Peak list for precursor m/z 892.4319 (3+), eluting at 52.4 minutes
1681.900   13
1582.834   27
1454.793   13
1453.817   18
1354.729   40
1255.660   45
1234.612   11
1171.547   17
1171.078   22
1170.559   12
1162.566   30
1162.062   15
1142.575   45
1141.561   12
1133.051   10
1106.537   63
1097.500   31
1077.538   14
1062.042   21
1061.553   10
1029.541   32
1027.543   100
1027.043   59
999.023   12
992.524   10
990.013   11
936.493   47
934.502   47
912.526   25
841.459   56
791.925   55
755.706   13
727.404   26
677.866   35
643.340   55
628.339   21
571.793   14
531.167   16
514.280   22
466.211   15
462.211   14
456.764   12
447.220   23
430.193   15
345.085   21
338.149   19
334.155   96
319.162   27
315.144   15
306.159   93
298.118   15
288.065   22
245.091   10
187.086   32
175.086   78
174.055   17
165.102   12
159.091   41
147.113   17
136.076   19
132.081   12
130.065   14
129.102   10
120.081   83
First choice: FWQC(+57.02)GQWVEVVIDDRLPVQGDK at M+1
Match confidence: medium, 75%
Could also be: FWQC(+57.02)GQ(+0.98)WVEVVIDDRLPVQGDK - very low, 10%; FWQ(+0.98)C(+57.02)GQWVEVVIDDRLPVQGDK - very low, 5%
Protein match: Calpain-13 (CAPN13, Q6MZZ7)
Organism: Homo sapiens
Neutral mass: 2674.274 Da (M+1 peak)
Ions assigned, assuming the first:
y1: 147.11
y3: 319.16
y4: 447.22
y6: 643.34
y8: 912.53
y8(2+): 456.76
y9: 1027.54
y9(2+): 514.28
y10: 1142.58
y10(2+): 571.79
y11: 1255.66
y11(2+): 628.34
y12: 1354.73
y12(2+): 677.87
y13: 1453.82
y13(2+): 727.40
y14: 1582.83
y14(2+): 791.93
y15: 1681.90
y15(2+): 841.46
y16(2+): 934.50
y18(2+): 1027.04
y20(2+): 1171.08
b2: 334.16
b3: 462.21
y1-18: 129.10
y4-17: 430.19
y17-17(2+): 990.01
y20-18(2+): 1162.06
y20-17(2+): 1162.57
a2: 306.16
internal WQ: 315.14
Imm-F: 120.08
Imm-W: 159.09

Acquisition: Source organism: Homo sapiens. The protease used was trypsin. Fragmentation was carried out by HCD.